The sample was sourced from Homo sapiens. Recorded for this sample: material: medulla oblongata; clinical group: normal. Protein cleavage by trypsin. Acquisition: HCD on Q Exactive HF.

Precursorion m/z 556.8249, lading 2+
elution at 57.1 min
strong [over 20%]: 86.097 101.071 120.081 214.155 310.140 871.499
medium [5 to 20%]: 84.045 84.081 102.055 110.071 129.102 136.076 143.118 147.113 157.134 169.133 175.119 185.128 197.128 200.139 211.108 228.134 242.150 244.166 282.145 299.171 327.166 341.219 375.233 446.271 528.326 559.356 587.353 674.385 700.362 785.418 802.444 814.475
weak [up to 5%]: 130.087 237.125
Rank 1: [Carbamidomethyl]-AIGNIELGIR
Chance of being right: 35%
Observed mass: 1111.635 Da
Fragment annotation: 84.045 [imm. E-18]; 86.097 [imm. L/I]; 101.071 [a1]; 102.055 [imm. E]; 175.119 [y1]; 200.139 [int(NI-28)]; 214.155 [a2]; 228.134 [int(NI)]; 242.150 [b2]; 299.171 [b3]; 587.353 [y5]; 814.475 [y7]; 871.499 [y8]